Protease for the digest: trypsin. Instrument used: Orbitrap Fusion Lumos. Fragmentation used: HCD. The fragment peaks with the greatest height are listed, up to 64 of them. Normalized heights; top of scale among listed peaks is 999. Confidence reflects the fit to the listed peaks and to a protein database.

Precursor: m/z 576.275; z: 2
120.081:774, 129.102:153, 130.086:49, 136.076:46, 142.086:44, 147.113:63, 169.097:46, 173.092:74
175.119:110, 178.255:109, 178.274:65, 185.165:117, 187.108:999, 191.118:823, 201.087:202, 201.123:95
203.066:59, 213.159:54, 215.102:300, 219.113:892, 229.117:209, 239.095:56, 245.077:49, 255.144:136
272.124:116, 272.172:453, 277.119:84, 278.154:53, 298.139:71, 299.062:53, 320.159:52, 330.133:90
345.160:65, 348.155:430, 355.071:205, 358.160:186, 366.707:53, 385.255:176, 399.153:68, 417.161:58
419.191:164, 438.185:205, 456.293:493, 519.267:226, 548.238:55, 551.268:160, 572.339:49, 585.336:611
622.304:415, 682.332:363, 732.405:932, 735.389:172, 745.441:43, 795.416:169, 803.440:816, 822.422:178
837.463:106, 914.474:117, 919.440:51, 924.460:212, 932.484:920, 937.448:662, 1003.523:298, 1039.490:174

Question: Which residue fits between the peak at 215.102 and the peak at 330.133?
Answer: Spacing 115.031 -> aspartate (D), residue mass 115.027.

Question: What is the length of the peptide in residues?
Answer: Number of residues: 10.

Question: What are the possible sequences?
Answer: DVDSLALC(+57.02)MK (prob. 0.99)

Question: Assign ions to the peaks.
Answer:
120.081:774 n/a, 129.102:153 y1-18, 130.086:49 y1-17, 136.076:46 n/a, 142.086:44 n/a, 147.113:63 y1, 169.097:46 n/a, 173.092:74 n/a
175.119:110 n/a, 178.255:109 n/a, 178.274:65 n/a, 185.165:117 n/a, 187.108:999 a2, 191.118:823 n/a, 201.087:202 n/a, 201.123:95 n/a
203.066:59 n/a, 213.159:54 n/a, 215.102:300 b2, 219.113:892 n/a, 229.117:209 n/a, 239.095:56 n/a, 245.077:49 n/a, 255.144:136 n/a
272.124:116 n/a, 272.172:453 n/a, 277.119:84 n/a, 278.154:53 y2, 298.139:71 n/a, 299.062:53 n/a, 320.159:52 n/a, 330.133:90 b3
345.160:65 internal ALC(+57.02), 348.155:430 n/a, 355.071:205 n/a, 358.160:186 n/a, 366.707:53 n/a, 385.255:176 n/a, 399.153:68 b4-18, 417.161:58 b4
419.191:164 n/a, 438.185:205 y3, 456.293:493 n/a, 519.267:226 n/a, 548.238:55 n/a, 551.268:160 y4, 572.339:49 n/a, 585.336:611 n/a
622.304:415 y5, 682.332:363 n/a, 732.405:932 n/a, 735.389:172 y6, 745.441:43 n/a, 795.416:169 n/a, 803.440:816 n/a, 822.422:178 y7
837.463:106 n/a, 914.474:117 n/a, 919.440:51 y8-18, 924.460:212 n/a, 932.484:920 n/a, 937.448:662 y8, 1003.523:298 n/a, 1039.490:174 n/a
Likely interfering peptide: LDELYGTWR (2+, m/z 576.79): y1 at 175.119 | b2 at 229.117 | b3 at 358.160 | y4 at 519.267 | y5 at 682.332 | y6 at 795.416 | y7 at 924.460 | y8 at 1039.490